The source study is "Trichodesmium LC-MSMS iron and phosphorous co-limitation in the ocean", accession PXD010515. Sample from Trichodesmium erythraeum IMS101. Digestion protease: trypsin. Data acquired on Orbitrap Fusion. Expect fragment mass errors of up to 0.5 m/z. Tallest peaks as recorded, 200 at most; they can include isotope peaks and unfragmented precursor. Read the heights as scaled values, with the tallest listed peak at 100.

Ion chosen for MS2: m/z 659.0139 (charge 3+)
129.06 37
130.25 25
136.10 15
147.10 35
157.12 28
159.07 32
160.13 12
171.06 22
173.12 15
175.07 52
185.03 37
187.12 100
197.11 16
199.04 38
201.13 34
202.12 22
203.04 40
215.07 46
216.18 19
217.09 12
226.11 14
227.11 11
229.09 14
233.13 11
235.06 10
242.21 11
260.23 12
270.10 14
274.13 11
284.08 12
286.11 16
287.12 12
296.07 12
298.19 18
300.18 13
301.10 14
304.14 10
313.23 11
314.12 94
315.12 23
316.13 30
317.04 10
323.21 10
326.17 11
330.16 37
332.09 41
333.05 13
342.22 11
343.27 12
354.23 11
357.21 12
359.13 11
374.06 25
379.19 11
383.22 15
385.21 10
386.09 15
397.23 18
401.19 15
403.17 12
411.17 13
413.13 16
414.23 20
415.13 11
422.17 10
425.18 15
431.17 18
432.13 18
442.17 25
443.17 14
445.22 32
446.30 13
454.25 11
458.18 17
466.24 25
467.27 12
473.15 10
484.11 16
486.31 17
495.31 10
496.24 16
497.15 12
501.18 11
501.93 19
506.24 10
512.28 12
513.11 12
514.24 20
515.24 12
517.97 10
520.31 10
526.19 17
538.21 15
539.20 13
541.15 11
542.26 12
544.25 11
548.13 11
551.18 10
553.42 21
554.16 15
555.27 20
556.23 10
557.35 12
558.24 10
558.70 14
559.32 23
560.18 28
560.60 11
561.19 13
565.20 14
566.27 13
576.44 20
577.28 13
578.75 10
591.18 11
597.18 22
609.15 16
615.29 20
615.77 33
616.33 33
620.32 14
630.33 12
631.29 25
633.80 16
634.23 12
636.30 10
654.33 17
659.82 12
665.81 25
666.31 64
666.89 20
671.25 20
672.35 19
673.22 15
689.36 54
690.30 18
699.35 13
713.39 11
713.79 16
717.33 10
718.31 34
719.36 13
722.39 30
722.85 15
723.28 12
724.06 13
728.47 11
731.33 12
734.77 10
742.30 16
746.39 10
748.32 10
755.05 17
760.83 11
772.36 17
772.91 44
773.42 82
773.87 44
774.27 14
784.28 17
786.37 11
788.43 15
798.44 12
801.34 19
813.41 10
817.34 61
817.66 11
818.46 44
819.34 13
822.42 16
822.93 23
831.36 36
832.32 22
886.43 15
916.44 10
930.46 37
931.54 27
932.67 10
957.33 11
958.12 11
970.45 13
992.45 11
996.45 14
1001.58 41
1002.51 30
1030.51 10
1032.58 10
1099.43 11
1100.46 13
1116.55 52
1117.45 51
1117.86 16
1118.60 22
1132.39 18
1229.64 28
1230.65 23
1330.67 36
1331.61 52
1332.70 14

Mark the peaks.
147.10 is y1, 260.23 is y2, 445.22 is y4, 560.18 is y5, 689.36 is y6, 817.34 is y7, 930.46 is y8, 1001.58 is y9, 1116.55 is y10, 1229.64 is y11, 615.77 is y11 2+, 1330.67 is y12, 666.31 is y12 2+, 722.39 is y13 2+, 773.42 is y14 2+, 822.42 is y15 2+, 203.04 is b2, 332.09 is b3, 431.17 is b4, 746.39 is b7, 801.34 is b15 2+, 129.06 is y1-H2O, 242.21 is y2-H2O, 185.03 is b2-H2O, 314.12 is b3-H2O, 413.13 is b4-H2O, 175.07 is a2, 514.24 is b5-H2O or b10-H2O 2+, 690.30 is y6 isotope, 931.54 is y8 isotope, 1002.51 is y9 isotope, 1230.65 is y11 isotope

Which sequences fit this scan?
DSEVTITLDALKEDANLK 0.99

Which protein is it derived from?
Peptidase-like (Tery_2814, Q110T4), residues 291 to 308.

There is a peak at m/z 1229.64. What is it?
The ion y11 accounts for m/z 1229.64: the last 11 residues (LDALKEDANLK), charge 1+.

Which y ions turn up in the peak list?
y1, y2, y4, y5, y6, y7, y8, y9, y10, y11, y12, y13, y14 and y15.